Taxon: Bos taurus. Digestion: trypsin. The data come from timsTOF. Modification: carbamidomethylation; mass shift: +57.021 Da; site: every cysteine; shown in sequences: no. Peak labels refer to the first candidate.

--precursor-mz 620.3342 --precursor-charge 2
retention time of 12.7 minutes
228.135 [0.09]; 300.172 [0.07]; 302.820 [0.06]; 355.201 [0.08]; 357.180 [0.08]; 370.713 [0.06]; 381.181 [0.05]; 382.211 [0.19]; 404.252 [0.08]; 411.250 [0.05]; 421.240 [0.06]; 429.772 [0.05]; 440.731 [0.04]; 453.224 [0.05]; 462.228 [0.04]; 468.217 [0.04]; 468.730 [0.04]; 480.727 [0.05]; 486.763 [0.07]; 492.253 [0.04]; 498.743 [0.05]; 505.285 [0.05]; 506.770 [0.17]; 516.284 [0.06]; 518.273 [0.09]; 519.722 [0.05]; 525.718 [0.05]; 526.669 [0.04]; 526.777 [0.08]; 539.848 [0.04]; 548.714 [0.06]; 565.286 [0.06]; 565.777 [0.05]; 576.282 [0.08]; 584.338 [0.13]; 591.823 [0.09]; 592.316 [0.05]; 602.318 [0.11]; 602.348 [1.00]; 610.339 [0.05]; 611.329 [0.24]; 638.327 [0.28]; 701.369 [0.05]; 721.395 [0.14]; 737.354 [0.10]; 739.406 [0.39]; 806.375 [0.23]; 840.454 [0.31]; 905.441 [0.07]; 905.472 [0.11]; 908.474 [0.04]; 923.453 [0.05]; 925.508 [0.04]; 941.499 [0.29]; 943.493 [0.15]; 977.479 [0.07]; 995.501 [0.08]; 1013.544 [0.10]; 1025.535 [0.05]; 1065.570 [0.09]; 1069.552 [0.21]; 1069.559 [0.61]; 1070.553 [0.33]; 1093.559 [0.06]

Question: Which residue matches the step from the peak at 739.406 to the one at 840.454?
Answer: Subtraction gives 101.048, which matches the residue mass of threonine (T) (101.048).

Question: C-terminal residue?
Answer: Lysine, written K.

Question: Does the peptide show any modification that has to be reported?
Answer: No, none.

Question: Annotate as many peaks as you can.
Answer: y4 at 404.252 | y6 at 602.348 | y7 at 739.406 | y8 at 840.454 | y9 at 941.499 | y10²⁺ at 506.770 | y11 at 1069.559 | y12²⁺ at 591.823 | b3 at 228.135 | b7 at 638.327 | b12 at 1093.559 | y6-H2O at 584.338 | y7-H2O at 721.395 | y10-NH3 at 995.501 | y11-NH3²⁺ at 526.777 | b5-H2O at 382.211 | a12 at 1065.570 | p-H2O²⁺ at 611.329

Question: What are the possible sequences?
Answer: GLGATTHPTASVK - 99%

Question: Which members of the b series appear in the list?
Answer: b3, b7 and b12.

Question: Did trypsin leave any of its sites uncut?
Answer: It has none.

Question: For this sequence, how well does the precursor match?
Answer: From the calculated m/z, 620.3382, an error of -6.5 ppm follows.

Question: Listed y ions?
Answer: y4, y6, y7, y8, y9, y10, y11 and y12.